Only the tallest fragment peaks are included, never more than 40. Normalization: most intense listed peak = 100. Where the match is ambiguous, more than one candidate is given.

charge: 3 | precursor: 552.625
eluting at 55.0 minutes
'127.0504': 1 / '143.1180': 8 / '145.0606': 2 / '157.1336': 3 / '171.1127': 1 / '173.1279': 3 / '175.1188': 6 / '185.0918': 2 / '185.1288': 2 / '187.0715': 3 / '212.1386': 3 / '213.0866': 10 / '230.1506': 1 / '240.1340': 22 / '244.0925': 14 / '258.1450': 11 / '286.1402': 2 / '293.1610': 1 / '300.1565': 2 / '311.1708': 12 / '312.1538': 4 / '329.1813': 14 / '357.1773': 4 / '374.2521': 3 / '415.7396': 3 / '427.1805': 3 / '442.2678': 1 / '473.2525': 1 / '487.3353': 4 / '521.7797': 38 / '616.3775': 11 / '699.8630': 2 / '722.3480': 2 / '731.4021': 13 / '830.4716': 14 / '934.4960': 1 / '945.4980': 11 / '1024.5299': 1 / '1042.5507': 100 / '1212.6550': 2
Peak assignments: 1042.55 (y9) | 521.78 (y9 2+) | 240.13 (b3-H2O) | 244.09 (internal-ADG) | 329.18 (b4) | 830.47 (y7) | 731.40 (y6) | 311.17 (b4-H2O) | 616.38 (y5) | 258.15 (b3) | 945.50 (y8) | 213.09 (internal-PD) | 143.12 (internal-GI-CO) | 175.12 (y1) | 357.18 (internal-IADG) | 487.34 (y4) | 312.15 (internal-PDV) | 157.13 (internal-IA-CO) | 374.25 (y3) | 427.18 (internal-PDVD) | 415.74 (y7 2+) | 187.07 (internal-AD) | 185.13 (internal-IA) | 286.14 (internal-DGI) | 1212.66 (y11) | 185.09 (internal-PD-CO) | 300.16 (internal-IAD) | 145.06 (b2) | 699.86 (y13 2+) | 442.27 (internal-ELAK) | 473.25 (y8 2+) | 127.05 (b2-H2O) | 230.15 (a3) | 171.11 (internal-GI)
Proposed sequence: GSIADGIPDVDELAKR
Certainty: near certain
PTMs: none | Share of listed intensity explained: 97% | Bond coverage: 12 of 15 | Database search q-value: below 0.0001 | Source protein: DUF292-domain-containing protein (SMACR_01828, A0A8S9A2Z4) | Position in protein: 278-293 | Protein's organism: Sordaria macrospora | Residues whose order the peaks leave open: G1-S2, G6-I7, A14-K15

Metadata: This sample is of Sordaria macrospora origin. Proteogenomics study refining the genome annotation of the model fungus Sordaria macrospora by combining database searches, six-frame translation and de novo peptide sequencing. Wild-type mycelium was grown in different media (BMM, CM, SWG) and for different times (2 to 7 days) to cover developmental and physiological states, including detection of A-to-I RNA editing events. Peptides were produced with trypsin as the protease.